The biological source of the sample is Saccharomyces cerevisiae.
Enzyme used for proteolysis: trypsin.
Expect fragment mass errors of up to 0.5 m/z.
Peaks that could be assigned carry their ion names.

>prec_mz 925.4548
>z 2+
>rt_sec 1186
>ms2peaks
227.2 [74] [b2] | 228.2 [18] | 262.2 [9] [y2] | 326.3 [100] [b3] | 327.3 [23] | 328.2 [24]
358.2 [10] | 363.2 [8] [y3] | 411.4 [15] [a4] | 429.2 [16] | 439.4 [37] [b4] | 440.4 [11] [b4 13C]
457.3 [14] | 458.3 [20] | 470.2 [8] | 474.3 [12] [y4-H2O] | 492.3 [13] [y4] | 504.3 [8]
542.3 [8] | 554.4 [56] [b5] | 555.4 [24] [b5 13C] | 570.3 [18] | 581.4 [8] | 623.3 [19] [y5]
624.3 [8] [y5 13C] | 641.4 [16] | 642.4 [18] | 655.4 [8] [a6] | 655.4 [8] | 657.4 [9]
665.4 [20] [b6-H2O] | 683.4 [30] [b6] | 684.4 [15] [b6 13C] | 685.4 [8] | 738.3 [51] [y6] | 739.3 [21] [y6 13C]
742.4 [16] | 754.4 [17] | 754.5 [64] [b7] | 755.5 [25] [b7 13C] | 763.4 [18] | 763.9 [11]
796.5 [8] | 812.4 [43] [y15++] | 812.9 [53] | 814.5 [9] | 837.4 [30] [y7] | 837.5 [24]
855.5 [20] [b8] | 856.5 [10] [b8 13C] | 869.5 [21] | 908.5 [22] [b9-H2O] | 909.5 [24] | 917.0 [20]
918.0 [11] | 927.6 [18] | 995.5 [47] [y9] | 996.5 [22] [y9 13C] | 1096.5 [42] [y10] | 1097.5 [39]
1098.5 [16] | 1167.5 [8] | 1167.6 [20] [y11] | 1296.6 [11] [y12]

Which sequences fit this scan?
{"ILVLDEATASVDMETDK": "99%"}